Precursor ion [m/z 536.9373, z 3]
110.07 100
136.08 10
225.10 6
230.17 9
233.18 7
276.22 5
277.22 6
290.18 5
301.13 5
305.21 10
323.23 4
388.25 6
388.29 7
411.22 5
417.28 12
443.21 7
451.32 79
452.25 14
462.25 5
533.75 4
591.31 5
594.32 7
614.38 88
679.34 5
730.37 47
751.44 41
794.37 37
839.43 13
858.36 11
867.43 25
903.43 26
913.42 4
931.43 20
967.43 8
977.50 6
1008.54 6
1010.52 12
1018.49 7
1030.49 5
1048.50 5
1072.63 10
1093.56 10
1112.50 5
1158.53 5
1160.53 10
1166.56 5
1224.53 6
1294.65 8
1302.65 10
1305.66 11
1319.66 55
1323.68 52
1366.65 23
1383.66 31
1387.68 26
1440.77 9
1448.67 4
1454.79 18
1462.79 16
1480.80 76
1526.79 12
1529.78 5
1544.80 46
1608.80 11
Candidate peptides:
* [TMTpro]-M[Oxidation]M[Oxidation]SGDHYK[TMTpro]: 99%
PTMs: a TMTpro tag on the N-terminus, oxidation on M1, oxidation on M2 and a TMTpro tag on K8; Molecular formula: C56[13C]14H111N13[15N]4O21S2; Theoretical neutral mass: 1607.7933 Da; Intensity explained: 39%; Cleavages seen: 6 of 7; From protein: Parkinson disease protein 7 homolog (PARK7, A0A9F5MPH5); Measured neutral mass: 1607.790 Da
Assigned peaks: 110.07 = imm(H), 136.08 = imm(Y), 305.21 = cleaved tag, 451.32 = y1, 452.25 = b1, 462.25 = y5²⁺, 614.38 = y2, 679.34 = b4-CH4SO, 751.44 = y3, 794.37 = b5-CH4SO, 858.36 = b5, 931.43 = b6-CH4SO, 1010.52 = y6, 1093.56 = y7-CH4SO, 1608.80 = prec

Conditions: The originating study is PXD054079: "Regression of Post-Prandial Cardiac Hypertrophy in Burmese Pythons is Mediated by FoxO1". Origin (species): Python bivittatus. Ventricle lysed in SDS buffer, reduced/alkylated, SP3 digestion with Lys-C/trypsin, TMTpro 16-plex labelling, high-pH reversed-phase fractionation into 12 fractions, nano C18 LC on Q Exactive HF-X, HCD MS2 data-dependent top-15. Conditions of this sample: material: heart ventricle tissue; mixed: pooled feeding timepoints (TMT multiplex). Peptides were generated by digestion with trypsin. Instrument used: Q Exactive HF-X. Fragment peaks have been charge-reduced to 1+ wherever their charge could be determined.